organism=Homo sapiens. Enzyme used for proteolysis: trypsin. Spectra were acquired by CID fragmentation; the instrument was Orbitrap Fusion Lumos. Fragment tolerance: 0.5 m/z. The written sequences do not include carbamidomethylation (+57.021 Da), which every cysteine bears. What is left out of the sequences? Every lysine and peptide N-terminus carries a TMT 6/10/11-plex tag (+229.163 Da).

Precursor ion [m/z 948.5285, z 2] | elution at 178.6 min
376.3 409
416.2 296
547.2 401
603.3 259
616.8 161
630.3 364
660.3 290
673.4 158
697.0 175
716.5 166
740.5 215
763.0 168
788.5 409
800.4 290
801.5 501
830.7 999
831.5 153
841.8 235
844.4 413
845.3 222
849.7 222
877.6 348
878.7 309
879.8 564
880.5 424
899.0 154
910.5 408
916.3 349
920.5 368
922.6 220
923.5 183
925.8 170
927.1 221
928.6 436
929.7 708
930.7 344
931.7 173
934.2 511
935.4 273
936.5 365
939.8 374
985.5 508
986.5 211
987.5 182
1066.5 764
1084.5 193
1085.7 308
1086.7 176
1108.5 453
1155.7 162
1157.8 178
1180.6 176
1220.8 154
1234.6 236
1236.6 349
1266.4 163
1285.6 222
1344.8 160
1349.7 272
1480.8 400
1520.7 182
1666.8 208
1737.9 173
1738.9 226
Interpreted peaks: 376.3: y1+, 603.3: y3+, 716.5: y4+, 830.7: y5+, 1108.5: y7+, 1236.6: y8+, 1349.7: y9+, 1480.8: y10+, 416.2: b1+, 547.2: b2+, 660.3: b3+, 788.5: b4+, 1066.5: b6+, 1180.6: b7+, 1520.7: b10+, 939.8: prec-H2O++, 831.5: y5+ M+1
Candidate: WMIQYN(deam)NLNLK, fairly confident, 90% or WMIQYNN(deam)LNLK, doubtful, 5%
Too few site-determining ions to place the modification firmly.
Elemental formula: C82[13C]8H140N18[15N]2O22S
Precursor error: +2.3 ppm
Matched intensity: 33%
Protein: C-1-tetrahydrofolate synthase, cytoplasmic (MTHFD1, P11586)
Position in protein: 303-313
Species: Homo sapiens
Measured neutral mass: 1895.042 Da